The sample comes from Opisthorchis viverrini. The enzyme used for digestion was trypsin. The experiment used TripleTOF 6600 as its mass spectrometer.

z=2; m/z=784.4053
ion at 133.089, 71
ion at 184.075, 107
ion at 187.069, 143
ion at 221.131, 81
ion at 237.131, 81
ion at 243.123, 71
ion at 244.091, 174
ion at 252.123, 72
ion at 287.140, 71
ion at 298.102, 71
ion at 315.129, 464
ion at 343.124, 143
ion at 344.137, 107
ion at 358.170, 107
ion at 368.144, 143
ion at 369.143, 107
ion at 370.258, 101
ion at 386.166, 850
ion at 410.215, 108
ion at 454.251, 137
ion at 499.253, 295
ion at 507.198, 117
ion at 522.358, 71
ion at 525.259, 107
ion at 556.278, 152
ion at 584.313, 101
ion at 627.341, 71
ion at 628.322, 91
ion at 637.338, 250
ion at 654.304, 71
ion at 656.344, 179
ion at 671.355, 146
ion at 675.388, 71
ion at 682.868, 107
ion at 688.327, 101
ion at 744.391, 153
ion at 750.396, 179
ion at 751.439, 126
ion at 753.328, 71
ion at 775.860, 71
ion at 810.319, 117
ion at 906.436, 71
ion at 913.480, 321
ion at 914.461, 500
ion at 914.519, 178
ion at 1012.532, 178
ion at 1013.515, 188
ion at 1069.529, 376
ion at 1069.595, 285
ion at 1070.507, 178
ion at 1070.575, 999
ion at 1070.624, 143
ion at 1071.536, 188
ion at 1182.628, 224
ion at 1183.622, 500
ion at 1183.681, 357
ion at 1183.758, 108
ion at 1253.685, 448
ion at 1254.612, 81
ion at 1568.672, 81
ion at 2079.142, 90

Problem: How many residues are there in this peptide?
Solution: The peptide is 14 residues long.

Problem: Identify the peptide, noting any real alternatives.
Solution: ADQAIGVYIDDFIK
Conf.: 0.99

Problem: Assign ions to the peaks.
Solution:
* 187.07 = b2
* 244.09 = int(DQ)
* 287.14 = a3
* 298.10 = b3-17
* 315.13 = b3
* 358.17 = a4
* 368.14 = b4-18
* 369.14 = b4-17
* 386.17 = b4
* 499.25 = b5
* 556.28 = b6
* 627.34 = y11^2
* 637.34 = y5
* 682.87 = y12-17^2
* 750.40 = y6
* 775.86 = parent-17^2
* 913.48 = y7
* 914.46 = b9-17
* 1012.53 = y8
* 1069.53 = y9
* 1182.63 = y10
* 1253.69 = y11

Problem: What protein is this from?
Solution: Uncharacterized protein (T265_04541, A0A075AGF8), residues 285 to 298; the same sequence is also encoded elsewhere (other genes: 1).

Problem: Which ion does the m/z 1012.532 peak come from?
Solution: The ion y8 accounts for m/z 1012.532: the last 8 residues (VYIDDFIK), charge 1+.

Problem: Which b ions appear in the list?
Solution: b2, b3, b4, b5 and b6.

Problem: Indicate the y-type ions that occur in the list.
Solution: y5, y6, y7, y8, y9, y10 and y11.